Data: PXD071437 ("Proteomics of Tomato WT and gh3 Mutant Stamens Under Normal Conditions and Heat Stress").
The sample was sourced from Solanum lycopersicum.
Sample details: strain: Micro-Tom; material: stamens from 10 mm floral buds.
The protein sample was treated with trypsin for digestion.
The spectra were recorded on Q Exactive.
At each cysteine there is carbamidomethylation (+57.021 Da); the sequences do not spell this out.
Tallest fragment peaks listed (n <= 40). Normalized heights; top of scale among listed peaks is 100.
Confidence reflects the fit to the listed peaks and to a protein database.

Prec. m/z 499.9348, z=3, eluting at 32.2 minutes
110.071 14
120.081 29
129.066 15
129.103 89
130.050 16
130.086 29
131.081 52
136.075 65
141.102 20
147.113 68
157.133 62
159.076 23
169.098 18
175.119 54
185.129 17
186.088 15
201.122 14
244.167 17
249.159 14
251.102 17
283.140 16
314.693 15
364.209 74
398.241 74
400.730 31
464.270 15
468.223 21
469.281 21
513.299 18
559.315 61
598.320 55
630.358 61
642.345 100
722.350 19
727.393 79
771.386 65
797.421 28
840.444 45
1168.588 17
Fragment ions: 129.10 = y1-18; 130.09 = y1-17; 147.11 = y1; 283.14 = PAN internal; 364.21 = y7^2; 513.30 = b5; 559.32 = y5; 630.36 = y6; 642.35 = b6; 771.39 = b7
Match: KPLSSEEPANANIK [90%]
Modifications: none
Calculated mass: 1496.7835 Da
Precursor error: -0.6 ppm
Matched intensity: 40%
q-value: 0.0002
Protein match: Ras-related protein RABA2a (LOC101263852, A0A3Q7EQ24)
Species: Solanum lycopersicum
Residues whose order the peaks leave open: K1-S5, N10-I13